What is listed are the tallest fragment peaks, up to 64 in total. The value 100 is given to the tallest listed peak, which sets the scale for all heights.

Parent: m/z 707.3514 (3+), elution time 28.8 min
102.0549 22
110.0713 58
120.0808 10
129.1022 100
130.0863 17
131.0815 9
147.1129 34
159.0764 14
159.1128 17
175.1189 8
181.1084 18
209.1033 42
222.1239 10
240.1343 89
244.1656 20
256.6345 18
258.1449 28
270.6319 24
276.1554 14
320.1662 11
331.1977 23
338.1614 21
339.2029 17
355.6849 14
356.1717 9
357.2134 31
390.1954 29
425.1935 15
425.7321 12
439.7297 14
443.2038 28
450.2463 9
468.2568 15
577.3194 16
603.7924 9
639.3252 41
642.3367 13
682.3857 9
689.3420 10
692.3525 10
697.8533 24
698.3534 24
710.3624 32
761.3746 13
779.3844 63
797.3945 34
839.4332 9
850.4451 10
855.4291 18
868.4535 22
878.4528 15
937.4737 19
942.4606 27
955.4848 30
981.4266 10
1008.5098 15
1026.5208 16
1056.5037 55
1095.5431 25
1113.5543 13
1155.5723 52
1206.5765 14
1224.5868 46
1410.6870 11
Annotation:
imm. E	102.05
imm. H	110.07
imm. F	120.08
y1-H2O	129.10
y1-NH3	130.09
AS-CO internal	131.08
y1	147.11
AS internal	159.08
a2	181.11
b2	209.10
VAS-H2O internal	240.13
y2	244.17
VAS internal	258.14
b5++	270.63
b6++	320.17
y3	331.20
b3-H2O	338.16
b7++	355.68
b3	356.17
VASV internal	357.21
b8-H2O++	390.20
b4-H2O	425.19
b9-H2O++	439.73
b4	443.20
y4-H2O	450.25
y4	468.26
y12-H2O++	603.79
b6	639.33
y6	682.39
b7-H2O	692.35
b7	710.36
b8-H2O	779.38
b8	797.39
y17++	839.43
y8-H2O	850.45
y8	868.45
b9-H2O	878.45
y9-H2O	937.47
y9	955.48
y10-H2O	1008.51
y10	1026.52
y11-H2O	1095.54
y11	1113.55
y12-H2O	1206.58
y12	1224.59
y14	1410.69
Top hit: HAFSPVASVE[Dehydrated]SASGETLHSPK (prob. 40%); or HAFSPVASVES[Dehydrated]ASGETLHSPK (prob. 25%); or HAFSPVAS[Dehydrated]VESASGETLHSPK (prob. 20%)
Observed mass: 2119.032 Da

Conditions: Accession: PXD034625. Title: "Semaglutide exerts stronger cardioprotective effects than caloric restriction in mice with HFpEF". This sample is of Mus musculus origin. The proteins were cleaved with trypsin. MS/MS fragmentation: HCD.